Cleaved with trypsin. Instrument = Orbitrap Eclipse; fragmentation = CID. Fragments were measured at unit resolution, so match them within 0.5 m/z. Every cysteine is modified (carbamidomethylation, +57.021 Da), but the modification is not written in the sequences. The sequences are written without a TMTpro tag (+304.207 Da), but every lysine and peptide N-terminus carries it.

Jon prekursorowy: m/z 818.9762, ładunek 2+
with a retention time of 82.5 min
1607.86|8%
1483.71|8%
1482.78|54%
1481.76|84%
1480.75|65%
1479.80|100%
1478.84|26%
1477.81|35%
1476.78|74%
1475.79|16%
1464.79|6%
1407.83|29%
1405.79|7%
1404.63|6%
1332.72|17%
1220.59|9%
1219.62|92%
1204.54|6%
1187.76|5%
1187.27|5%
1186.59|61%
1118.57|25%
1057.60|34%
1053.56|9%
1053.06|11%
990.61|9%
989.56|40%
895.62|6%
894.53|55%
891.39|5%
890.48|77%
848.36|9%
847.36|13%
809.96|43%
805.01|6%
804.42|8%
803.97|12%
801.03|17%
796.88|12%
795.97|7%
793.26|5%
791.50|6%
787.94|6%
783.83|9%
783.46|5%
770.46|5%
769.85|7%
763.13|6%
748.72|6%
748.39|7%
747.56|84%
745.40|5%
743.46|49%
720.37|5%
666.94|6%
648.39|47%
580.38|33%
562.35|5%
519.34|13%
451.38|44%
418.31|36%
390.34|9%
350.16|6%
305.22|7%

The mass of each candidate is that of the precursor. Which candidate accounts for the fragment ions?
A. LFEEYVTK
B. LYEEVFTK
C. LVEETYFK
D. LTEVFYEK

D = LTEVFYEK. Counting the matched b and y ions gives 4 for A, 4 for B, 4 for C and 14 for D.

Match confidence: secure
Peaks accounted for: 451.38 [y1 +K] | 580.38 [y2 +E] | 743.46 [y3 +Y] | 890.48 [y4 +F] | 989.56 [y5 +V] | 1118.57 [y6 +E] | 1219.62 [y7 +T] | 418.31 [b1 +L] | 519.34 [b2 +T] | 648.39 [b3 +E] | 747.56 [b4 +V] | 894.53 [b5 +F] | 1057.60 [b6 +Y] | 1186.59 [b7 +E] | 562.35 [y2-H2O] | 390.34 [a1] | 809.96 [precursor-H2O(2+)] | 748.39 [b4 isotope] | 891.39 [y4 isotope] | 895.62 [b5 isotope] | 990.61 [y5 isotope] | 1220.59 [y7 isotope]